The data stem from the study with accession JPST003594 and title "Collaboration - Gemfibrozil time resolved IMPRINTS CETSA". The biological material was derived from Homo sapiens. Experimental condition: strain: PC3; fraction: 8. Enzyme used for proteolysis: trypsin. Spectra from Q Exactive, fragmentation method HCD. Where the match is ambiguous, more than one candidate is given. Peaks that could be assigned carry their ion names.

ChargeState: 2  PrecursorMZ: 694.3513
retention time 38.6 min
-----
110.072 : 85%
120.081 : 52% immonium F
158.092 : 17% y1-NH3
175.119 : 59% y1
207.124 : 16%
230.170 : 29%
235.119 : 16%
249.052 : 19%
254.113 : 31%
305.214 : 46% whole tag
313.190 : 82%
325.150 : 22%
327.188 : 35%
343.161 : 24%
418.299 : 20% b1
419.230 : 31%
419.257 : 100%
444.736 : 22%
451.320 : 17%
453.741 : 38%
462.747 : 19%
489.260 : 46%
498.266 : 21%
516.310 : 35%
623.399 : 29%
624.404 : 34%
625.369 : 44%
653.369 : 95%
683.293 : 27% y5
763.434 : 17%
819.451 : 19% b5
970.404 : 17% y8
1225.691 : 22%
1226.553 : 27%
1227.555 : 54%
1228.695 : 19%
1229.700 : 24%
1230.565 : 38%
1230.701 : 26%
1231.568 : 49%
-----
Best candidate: [+304.2071]-IASENFC[+57.0215]SR, likely, 70%